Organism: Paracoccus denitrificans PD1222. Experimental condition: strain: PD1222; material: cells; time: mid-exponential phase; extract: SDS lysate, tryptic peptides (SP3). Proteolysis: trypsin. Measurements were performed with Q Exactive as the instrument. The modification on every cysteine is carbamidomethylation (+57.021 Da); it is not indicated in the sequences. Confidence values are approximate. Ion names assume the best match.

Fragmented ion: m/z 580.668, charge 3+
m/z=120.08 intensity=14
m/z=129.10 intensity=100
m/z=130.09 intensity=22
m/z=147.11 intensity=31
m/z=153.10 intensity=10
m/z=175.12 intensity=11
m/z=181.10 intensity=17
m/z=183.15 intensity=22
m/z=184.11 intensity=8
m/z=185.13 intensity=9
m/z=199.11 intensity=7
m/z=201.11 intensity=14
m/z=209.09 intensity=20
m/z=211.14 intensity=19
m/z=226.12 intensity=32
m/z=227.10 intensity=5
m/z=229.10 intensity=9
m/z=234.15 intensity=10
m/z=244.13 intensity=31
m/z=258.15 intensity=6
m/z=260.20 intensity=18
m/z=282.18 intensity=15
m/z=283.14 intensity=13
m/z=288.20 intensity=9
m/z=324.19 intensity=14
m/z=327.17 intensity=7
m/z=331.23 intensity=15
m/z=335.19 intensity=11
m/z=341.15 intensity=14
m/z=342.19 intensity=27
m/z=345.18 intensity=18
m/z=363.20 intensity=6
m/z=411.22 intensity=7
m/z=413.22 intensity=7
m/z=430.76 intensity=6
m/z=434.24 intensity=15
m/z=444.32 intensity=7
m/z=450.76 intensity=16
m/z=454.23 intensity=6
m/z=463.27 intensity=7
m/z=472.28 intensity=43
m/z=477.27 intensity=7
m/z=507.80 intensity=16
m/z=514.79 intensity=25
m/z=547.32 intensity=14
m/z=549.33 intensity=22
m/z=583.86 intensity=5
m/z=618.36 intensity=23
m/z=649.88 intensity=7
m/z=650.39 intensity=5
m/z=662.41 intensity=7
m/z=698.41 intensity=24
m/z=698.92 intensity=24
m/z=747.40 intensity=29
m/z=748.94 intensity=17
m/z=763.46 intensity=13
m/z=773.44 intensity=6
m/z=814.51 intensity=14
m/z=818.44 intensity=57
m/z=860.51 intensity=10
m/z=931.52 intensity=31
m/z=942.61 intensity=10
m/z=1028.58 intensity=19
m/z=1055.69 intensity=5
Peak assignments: 147.11 = y1 | 260.20 = y2 | 331.23 = y3 | 444.32 = y4 | 814.51 = y7 | 942.61 = y8 | 1055.69 = y9 | 649.88 = y11²⁺ | 698.41 = y12²⁺ | 748.94 = y13²⁺ | 244.13 = b2 | 345.18 = b3 | 129.10 = y1-H2O | 130.09 = y1-NH3 | 583.86 = y10-NH3²⁺ | 226.12 = b2-H2O | 227.10 = b2-NH3 | 327.17 = b3-H2O | 341.15 = int. PDQ | 454.23 = int. PDQL | 698.92 = y12²⁺ M+1
Shortlist:
#1 DKTPDQLKEQLLALK (99%)
Modified residues: none
Calculated mass: 1738.9829 Da
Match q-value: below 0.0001
Protein match: Large ribosomal subunit protein uL29 (rpmC, A1B035)
Measured neutral mass: 1738.982 Da
Stretches of unproven order: D1-K2, D5-Q6, E9-L11
Probable second peptide in the scan: MPLAEALASTR (2+), giving 175.12 = y1 | 229.10 = b2 | 342.19 = b3 | 363.20 = y3 | 434.24 = y4 | 547.32 = y5 | 618.36 = y6 | 747.40 = y7 | 818.44 = y8 | 931.52 = y9 | 1028.58 = y10